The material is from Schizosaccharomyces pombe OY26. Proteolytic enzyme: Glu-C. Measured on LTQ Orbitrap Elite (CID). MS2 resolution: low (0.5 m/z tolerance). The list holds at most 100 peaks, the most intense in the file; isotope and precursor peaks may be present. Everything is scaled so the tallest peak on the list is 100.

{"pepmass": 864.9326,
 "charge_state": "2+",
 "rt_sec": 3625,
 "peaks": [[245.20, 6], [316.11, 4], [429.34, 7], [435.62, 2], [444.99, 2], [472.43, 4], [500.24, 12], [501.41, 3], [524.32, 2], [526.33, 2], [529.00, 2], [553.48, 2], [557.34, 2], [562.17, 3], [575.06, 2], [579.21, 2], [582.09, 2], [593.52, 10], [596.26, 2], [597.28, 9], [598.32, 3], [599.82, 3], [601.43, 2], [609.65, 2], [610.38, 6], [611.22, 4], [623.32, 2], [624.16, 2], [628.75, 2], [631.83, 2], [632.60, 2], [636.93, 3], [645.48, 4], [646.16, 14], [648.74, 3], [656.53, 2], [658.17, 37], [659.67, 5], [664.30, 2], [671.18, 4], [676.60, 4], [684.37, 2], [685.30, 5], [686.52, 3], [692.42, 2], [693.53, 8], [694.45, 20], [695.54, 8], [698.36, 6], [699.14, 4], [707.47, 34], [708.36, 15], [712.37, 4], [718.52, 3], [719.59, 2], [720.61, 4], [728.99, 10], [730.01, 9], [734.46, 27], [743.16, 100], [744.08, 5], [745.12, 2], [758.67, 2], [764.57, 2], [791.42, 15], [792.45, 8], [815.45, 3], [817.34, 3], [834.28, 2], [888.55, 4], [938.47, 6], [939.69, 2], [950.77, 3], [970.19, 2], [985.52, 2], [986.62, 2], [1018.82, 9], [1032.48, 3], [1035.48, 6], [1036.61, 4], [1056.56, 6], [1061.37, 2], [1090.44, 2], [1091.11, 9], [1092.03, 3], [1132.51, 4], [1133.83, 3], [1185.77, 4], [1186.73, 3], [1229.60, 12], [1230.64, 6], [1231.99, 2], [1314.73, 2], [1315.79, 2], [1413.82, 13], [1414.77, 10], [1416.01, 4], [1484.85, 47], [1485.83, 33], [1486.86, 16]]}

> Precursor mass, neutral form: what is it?
The m/z less the proton mass (1.00728), all multiplied by 2, is 1727.851 Da.

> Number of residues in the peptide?
18 residues in total.

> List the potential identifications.
1. GTGGRAPPPPPAEEVAPE [confident, 99%]

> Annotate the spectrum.
316.11 [y3], 429.34 [b5], 472.43 [a6], 500.24 [b6], 501.41 [b6 13C], 526.33 [y5-H2O], 593.52 [b13++], 597.28 [b7], 598.32 [b7 13C], 658.17 [b14++], 694.45 [b8], 695.54 [b8 13C], 707.47 [b15++], 728.99 [y14++], 743.16 [b16++], 791.42 [b9], 792.45 [b9 13C], 888.55 [b10], 938.47 [y9], 985.52 [b11], 1035.48 [y10], 1036.61 [y10 13C], 1056.56 [b12], 1132.51 [y11], 1185.77 [b13], 1186.73 [b13 13C], 1229.60 [y12], 1230.64 [y12 13C], 1314.73 [b14], 1413.82 [b15], 1414.77 [b15 13C], 1484.85 [b16], 1485.83 [b16 13C]

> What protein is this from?
Heat shock protein homolog pss1 (pss1, O59838), residues 689 to 706.

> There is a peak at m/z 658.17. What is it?
m/z 658.17 is assigned as b14++, that is, the first 14 residues (GTGGRAPPPPPAEE), charge 2+.

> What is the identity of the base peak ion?
The ion b16++ gives the peak at m/z 743.16; it corresponds to the first 16 residues (GTGGRAPPPPPAEEVA), charge 2+.

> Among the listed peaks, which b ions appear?
b5, b6, b7, b8, b9, b10, b11, b12, b13, b14, b15 and b16.